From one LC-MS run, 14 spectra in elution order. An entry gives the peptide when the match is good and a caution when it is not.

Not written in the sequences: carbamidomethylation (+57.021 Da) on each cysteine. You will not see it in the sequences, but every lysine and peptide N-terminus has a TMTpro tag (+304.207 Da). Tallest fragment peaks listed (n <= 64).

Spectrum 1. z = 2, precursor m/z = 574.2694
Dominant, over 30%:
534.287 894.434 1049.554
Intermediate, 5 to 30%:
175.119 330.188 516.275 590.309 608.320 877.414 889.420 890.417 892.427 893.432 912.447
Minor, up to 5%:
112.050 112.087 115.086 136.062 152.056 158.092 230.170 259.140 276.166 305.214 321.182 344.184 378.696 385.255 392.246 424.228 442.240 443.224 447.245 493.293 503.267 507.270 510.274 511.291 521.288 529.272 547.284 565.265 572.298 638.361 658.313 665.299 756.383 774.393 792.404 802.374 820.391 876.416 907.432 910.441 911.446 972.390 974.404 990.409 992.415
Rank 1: SES[Phospho]PSTR
Certainty: strong
Also possible: SESPS[Phospho]TR (very weak)
Localization is not certain.
Order taken from the database: S3-S5
Matched peaks (first sequence):
175.12 → y1
276.17 → y2
392.25 → b1
521.29 → b2
158.09 → y1-17
259.14 → y2-17
442.24 → y4-18
443.22 → y4-17
529.27 → y5-98
658.31 → y6-98
590.31 → b3-98
774.39 → b5-98
493.29 → a2
565.27 → precursor-18(2+)
112.09 → R-17 immonium
305.21 → tag ion

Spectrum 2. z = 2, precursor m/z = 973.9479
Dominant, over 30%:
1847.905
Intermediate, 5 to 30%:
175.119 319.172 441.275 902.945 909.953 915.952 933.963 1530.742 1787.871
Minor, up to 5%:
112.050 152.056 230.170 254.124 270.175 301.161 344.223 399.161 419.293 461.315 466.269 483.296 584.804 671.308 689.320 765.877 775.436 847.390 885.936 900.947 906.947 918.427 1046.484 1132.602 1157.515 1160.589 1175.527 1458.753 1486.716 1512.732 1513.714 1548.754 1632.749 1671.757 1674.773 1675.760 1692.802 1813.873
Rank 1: S[Phospho]GSREQAGTPASDGSR
Certainty: weak
Also possible: SGS[Phospho]REQAGTPASDGSR (weak)
Localization is not certain.
Source protein: Junction-mediating and -regulatory protein (Jmy, Q9QXM1); Taxon: Mus musculus
Matched peaks (first sequence):
175.12 → y1
319.17 → y3
689.32 → y7
847.39 → y9
918.43 → y10
1046.48 → y11
1175.53 → y12
1157.52 → b8
301.16 → y3-18
671.31 → y7-18
1160.59 → b9-98
1530.74 → b13-98
765.88 → b13-98(2+)

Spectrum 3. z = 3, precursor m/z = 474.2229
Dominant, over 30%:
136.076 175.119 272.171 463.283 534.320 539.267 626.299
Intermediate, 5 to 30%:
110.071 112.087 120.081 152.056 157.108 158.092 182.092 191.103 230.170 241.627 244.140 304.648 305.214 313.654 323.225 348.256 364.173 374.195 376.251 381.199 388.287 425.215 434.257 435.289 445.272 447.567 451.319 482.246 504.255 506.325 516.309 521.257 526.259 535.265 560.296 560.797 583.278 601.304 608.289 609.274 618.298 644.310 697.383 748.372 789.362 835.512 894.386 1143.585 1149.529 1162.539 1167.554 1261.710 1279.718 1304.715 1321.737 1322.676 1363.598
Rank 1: ASAYSGTHS[Phospho]R
Certainty: very strong
Source protein: Hypoxia-inducible factor 1-alpha (Hif1a, Q61221); Taxon: Mus musculus; Order taken from the database: S5-S9
Matched peaks:
175.12 → y1
376.25 → b1
463.28 → b2
534.32 → b3
697.38 → b4
157.11 → y1-18
158.09 → y1-17
244.14 → y2-98
381.20 → y3-98
191.10 → y3-98(2+)
482.25 → y4-98
241.63 → y4-98(2+)
539.27 → y5-98
626.30 → y6-98
313.65 → y6-98(2+)
789.36 → y7-98
445.27 → b2-18
516.31 → b3-18
348.26 → a1
435.29 → a2
506.33 → a3
110.07 → H immonium
112.09 → R-17 immonium
136.08 → Y immonium
305.21 → tag ion

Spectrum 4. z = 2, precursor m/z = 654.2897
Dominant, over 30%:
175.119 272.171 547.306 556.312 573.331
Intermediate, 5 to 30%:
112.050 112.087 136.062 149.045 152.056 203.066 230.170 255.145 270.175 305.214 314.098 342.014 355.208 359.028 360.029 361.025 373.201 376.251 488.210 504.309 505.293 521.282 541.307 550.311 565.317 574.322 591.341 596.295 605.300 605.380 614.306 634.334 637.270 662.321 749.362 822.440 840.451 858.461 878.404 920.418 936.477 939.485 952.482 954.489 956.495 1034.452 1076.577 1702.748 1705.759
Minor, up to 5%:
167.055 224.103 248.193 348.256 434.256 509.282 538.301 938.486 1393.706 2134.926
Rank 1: AQS[Phospho]PST[Phospho]PR
Certainty: strong
Also possible: AQSPS[Phospho]T[Phospho]PR (very weak)
Localization is not certain.
Order taken from the database: P4-T6
Matched peaks (first sequence):
175.12 → y1
272.17 → y2
637.27 → y5
376.25 → b1
504.31 → b2
255.15 → y2-17
355.21 → y3-98
573.33 → b3-98
348.26 → a1
605.30 → precursor-98(2+)
112.09 → R-17 immonium
305.21 → tag ion

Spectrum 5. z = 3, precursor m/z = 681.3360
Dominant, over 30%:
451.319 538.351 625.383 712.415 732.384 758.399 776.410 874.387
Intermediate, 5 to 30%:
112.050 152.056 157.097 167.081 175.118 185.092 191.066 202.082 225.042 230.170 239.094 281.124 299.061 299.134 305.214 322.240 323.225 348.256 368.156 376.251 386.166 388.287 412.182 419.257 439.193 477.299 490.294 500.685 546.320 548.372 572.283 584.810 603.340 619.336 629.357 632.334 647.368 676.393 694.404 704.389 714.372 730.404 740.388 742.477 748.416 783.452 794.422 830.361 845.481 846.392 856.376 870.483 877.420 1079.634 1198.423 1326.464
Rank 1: ATS[Phospho]TEPSNSASSSK
Certainty: strong
Also possible: ATST[Phospho]EPSNSASSSK (very weak)
Localization is not certain.
Source protein: UBX domain-containing protein 4 (Ubxn4, Q8VCH8); Taxon: Mus musculus; Order taken from the database: S3-E5, P6-N8
Matched peaks (first sequence):
451.32 → y1
538.35 → y2
625.38 → y3
712.42 → y4
783.45 → y5
870.48 → y6
584.81 → y9(2+)
376.25 → b1
477.30 → b2
874.39 → b5
694.40 → y4-18
546.32 → b3-98
647.37 → b4-98
776.41 → b5-98
856.38 → b5-18
348.26 → a1
846.39 → a5
157.10 → internal PS-28
167.08 → internal PS-18
185.09 → internal PS
202.08 → internal SN
281.12 → internal PSN-18
299.13 → internal PSN
386.17 → internal PSNS
305.21 → tag ion

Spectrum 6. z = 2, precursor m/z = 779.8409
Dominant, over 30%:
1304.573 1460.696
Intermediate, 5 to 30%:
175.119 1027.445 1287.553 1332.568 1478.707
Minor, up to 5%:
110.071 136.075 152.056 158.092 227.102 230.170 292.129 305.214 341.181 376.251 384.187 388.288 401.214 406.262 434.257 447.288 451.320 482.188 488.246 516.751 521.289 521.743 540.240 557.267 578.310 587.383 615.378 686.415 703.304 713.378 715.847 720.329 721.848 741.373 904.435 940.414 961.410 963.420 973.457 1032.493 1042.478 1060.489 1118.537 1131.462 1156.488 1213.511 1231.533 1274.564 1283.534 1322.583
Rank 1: ESGYYS[Phospho]SPER
Certainty: strong
Source protein: NUAK family SNF1-like kinase 1 (Nuak1, Q641K5); Taxon: Mus musculus; Order taken from the database: P8-E9
Matched peaks:
175.12 → y1
401.21 → y3
488.25 → y4
434.26 → b1
521.29 → b2
578.31 → b3
741.37 → b4
904.44 → b5
158.09 → y1-17
384.19 → y3-17
557.27 → y5-98
720.33 → y6-98
482.19 → y7-18(2+)
940.41 → y8-98
1027.45 → y9-98
973.46 → b6-98
1060.49 → b7-98
406.26 → a1
713.38 → a4
136.08 → Y immonium
305.21 → tag ion

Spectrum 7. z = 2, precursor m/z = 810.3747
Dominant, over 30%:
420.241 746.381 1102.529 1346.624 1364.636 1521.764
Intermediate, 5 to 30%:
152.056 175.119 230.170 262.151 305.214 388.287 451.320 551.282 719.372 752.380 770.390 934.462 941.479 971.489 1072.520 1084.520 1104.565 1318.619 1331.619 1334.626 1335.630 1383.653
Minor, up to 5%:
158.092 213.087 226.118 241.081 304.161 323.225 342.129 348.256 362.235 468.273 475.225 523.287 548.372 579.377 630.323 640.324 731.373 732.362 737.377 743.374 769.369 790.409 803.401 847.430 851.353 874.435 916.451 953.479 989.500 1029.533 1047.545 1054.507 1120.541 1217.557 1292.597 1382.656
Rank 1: DMPAAGSLGSS[Phospho]SR
Certainty: moderate
Also possible: DMPAAGSLGS[Phospho]SSR (very weak)
Localization is not certain.
Source protein: FAT atypical cadherin 1 (Fat1, A0A1L1SQU7); Taxon: Mus musculus
Matched peaks (first sequence):
175.12 → y1
262.15 → y2
420.24 → b1
551.28 → b2
719.37 → b4
790.41 → b5
847.43 → b6
934.46 → b7
1047.55 → b8
1104.57 → b9
158.09 → y1-17
475.23 → y5-98
732.36 → y8-98
803.40 → y9-98
874.44 → y10-98
971.49 → y11-98
1102.53 → y12-98
630.32 → b3-18
916.45 → b7-18
1029.53 → b8-18
523.29 → a2
305.21 → tag ion

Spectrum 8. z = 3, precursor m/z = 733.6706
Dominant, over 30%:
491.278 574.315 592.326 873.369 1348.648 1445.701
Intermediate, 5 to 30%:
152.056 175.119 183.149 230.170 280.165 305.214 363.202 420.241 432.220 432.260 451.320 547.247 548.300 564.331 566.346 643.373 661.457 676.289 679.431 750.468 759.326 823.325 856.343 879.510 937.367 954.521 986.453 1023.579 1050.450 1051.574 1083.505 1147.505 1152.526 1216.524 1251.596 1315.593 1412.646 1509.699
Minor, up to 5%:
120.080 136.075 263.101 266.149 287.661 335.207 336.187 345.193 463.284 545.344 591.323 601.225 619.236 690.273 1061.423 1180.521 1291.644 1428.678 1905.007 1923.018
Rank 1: DATPPVS[Phospho]PINM[Oxidation]EDQER
Certainty: very strong
Source protein: Transcription factor JunB (Junb, P09450); Taxon: Mus musculus; Order taken from the database: P4-S7, Q14-E15
Matched peaks:
175.12 → y1
432.22 → y3
547.25 → y4
676.29 → y5
823.33 → y6
937.37 → y7
1050.45 → y8
1147.51 → y9
420.24 → b1
491.28 → b2
592.33 → b3
759.33 → y6-64
873.37 → y7-64
986.45 → y8-64
1083.51 → y9-64
1216.52 → y10-98
1315.59 → y11-98
1412.65 → y12-98
1509.70 → y13-98
574.32 → b3-18
954.52 → b7-98
1051.57 → b8-98
463.28 → a2
564.33 → a3
305.21 → tag ion

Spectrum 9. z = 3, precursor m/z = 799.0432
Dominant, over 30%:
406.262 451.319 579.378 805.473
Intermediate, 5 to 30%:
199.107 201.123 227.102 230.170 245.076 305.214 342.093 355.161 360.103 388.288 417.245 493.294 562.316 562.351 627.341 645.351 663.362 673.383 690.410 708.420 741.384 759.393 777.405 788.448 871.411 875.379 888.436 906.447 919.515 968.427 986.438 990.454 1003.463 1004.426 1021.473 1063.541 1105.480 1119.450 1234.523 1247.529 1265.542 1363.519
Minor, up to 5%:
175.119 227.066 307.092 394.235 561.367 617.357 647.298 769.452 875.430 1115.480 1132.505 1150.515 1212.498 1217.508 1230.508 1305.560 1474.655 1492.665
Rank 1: TSS[Phospho]TNEDEDLNPEQK
Certainty: strong
Also possible: TSST[Phospho]NEDEDLNPEQK (very weak)
Localization is not certain.
Source protein: Transcription factor 12 (Tcf12, Q61286); Taxon: Mus musculus; Order taken from the database: S3-N5, E8-D9
Matched peaks (first sequence):
451.32 → y1
579.38 → y2
708.42 → y3
805.47 → y4
919.52 → y5
406.26 → b1
493.29 → b2
875.38 → b5
1004.43 → b6
1119.45 → b7
1363.52 → b9
561.37 → y2-18
562.35 → y2-17
690.41 → y3-18
788.45 → y4-17
394.24 → y4-18(2+)
562.32 → b3-98
663.36 → b4-98
777.41 → b5-98
906.45 → b6-98
1021.47 → b7-98
1150.52 → b8-98
1265.54 → b9-98
1492.67 → b11-98
199.11 → internal PE-28
227.07 → internal ED-18
227.10 → internal PE
245.08 → internal ED
342.09 → internal DED-18
355.16 → internal PEQ
360.10 → internal DED
305.21 → tag ion

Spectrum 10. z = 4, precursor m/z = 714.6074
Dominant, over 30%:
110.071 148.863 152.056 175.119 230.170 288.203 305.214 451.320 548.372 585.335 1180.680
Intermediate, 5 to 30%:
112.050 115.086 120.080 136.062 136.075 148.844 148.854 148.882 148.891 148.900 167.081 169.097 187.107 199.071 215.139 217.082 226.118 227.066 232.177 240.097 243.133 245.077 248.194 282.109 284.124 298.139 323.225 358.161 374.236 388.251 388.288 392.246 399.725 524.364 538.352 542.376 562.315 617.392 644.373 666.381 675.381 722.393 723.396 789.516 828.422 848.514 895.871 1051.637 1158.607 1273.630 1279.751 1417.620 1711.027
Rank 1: KEANEVLS[Phospho]DSAGEDHPAELR
Certainty: weak
Also possible: KEANEVLSDS[Phospho]AGEDHPAELR (very weak)
Localization is not certain.
Source protein: Microrchidia 2A (Morc2a, Q6PCN6); Taxon: Mus musculus
Matched peaks (first sequence):
175.12 → y1
288.20 → y2
585.34 → y5
722.39 → y6
1051.64 → b4
1180.68 → b5
1279.75 → b6
298.14 → internal PAE
110.07 → H immonium
305.21 → tag ion

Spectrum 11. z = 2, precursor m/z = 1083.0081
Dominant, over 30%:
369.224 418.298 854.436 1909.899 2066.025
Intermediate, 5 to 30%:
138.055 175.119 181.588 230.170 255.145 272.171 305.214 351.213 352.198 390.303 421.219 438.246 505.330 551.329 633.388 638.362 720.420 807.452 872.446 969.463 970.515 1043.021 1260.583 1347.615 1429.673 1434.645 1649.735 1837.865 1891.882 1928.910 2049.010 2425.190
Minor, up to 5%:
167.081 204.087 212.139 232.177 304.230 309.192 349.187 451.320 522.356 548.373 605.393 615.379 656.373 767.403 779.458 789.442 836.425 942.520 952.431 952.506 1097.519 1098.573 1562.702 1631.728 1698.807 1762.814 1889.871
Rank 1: LSQSSYQDSESLS[Phospho]PPR
Certainty: very strong
Source protein: Lamina-associated polypeptide 2, isoforms alpha/zeta (Tmpo, Q61033); Taxon: Mus musculus; Order taken from the database: D8-E10, S11-S13
Matched peaks:
175.12 → y1
272.17 → y2
369.22 → y3
418.30 → b1
505.33 → b2
633.39 → b3
720.42 → b4
807.45 → b5
970.52 → b6
1098.57 → b7
1429.67 → b10
255.15 → y2-17
351.21 → y3-18
352.20 → y3-17
438.25 → y4-98
551.33 → y5-98
638.36 → y6-98
767.40 → y7-98
854.44 → y8-98
969.46 → y9-98
1097.52 → y10-98
1260.58 → y11-98
1347.62 → y12-98
1434.65 → y13-98
1562.70 → y14-98
1649.74 → y15-98
615.38 → b3-18
789.44 → b5-18
952.51 → b6-18
1698.81 → b13-98
390.30 → a1
605.39 → a3
779.46 → a5
942.52 → a6
305.21 → tag ion

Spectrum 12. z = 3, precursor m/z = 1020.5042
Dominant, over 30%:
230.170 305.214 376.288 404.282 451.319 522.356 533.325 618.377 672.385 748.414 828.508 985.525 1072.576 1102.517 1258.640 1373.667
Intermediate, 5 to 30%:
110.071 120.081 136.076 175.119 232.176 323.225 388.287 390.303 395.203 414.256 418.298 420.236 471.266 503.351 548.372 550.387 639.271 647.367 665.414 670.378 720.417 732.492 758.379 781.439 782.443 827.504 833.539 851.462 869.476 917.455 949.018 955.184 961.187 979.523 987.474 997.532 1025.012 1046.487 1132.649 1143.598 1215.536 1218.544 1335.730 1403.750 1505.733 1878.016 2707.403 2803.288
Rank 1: LDNTPAS[Phospho]PPRS[Phospho]PTEPSDTPIAK
Certainty: moderate
Also possible: LDNTPAS[Phospho]PPRSPT[Phospho]EPSDTPIAK (very weak)
Localization is not certain.
Source protein: Transforming acidic coiled-coil-containing protein 2 (Tacc2, Q9JJG0); Taxon: Mus musculus
Matched peaks (first sequence):
451.32 → y1
522.36 → y2
732.49 → y4
833.54 → y5
1132.65 → y8
418.30 → b1
533.33 → b2
647.37 → b3
748.41 → b4
985.53 → b7-98
1335.73 → b10-98
390.30 → a1
720.42 → a4
305.21 → tag ion

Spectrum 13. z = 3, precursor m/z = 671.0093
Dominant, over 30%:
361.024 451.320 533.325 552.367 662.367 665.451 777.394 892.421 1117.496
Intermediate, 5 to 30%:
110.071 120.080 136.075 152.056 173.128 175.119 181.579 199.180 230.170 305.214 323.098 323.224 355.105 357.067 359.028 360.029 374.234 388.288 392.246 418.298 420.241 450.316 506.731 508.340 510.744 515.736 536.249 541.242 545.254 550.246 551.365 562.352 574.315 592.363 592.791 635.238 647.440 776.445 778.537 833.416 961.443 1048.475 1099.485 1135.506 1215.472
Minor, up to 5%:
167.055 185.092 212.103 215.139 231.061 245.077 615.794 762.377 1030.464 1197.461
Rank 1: LDEDDS[Phospho]SSLLTK
Certainty: moderate
Also possible: LDEDDSS[Phospho]SLLTK (very weak); LDEDDSSS[Phospho]LLTK (very weak)
Localization is not certain.
Source protein: Claspin (Clspn, Q80YR7); Taxon: Mus musculus
Matched peaks (first sequence):
451.32 → y1
552.37 → y2
665.45 → y3
778.54 → y4
418.30 → b1
533.33 → b2
662.37 → b3
777.39 → b4
892.42 → b5
647.44 → y3-18
961.44 → b6-98
1048.48 → b7-98
1135.51 → b8-98
1215.47 → b8-18
215.14 → internal LT
231.06 → internal DD
245.08 → internal DE
305.21 → tag ion

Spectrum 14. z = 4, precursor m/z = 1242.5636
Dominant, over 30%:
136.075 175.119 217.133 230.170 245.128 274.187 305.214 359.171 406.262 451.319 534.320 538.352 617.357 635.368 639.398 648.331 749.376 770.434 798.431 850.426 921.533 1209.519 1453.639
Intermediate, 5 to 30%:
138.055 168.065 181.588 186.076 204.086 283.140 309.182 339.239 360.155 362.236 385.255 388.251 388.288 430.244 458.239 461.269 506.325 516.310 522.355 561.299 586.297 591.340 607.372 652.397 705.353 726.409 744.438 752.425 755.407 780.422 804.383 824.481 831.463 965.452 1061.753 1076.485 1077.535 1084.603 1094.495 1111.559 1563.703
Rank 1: VRSSDM[Oxidation]DQQDDMLSGMENSNVS[Phospho]ENDIPFNVQYPGQTSK
Certainty: very weak
Also possible: VRSSDMDQQDDMLS[Phospho]GM[Oxidation]ENSNVSENDIPFNVQYPGQTSK (very weak); VRSSDM[Oxidation]DQQDDMLSGMENS[Phospho]NVSENDIPFNVQYPGQTSK (very weak); VRSSDMDQQDDM[Oxidation]LS[Phospho]GMENSNVSENDIPFNVQYPGQTSK (very weak)
Localization is not certain.
Matched peaks (first sequence):
451.32 → y1
538.35 → y2
639.40 → y3
824.48 → y5
921.53 → y6
461.27 → y6(2+)
1084.60 → y7
1563.70 → y25(2+)
831.46 → b5-18
283.14 → internal PGQ
359.17 → internal PFN
458.24 → internal PFNV
586.30 → internal PFNVQ
136.08 → Y immonium
305.21 → tag ion

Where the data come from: Derived from Mus musculus. Recorded for this sample: material: chondrocytes; extract: phosphopeptide enriched (Fe-NTA); fraction: 03. Proteins were proteolysed with trypsin. Instrument: Orbitrap Fusion Lumos.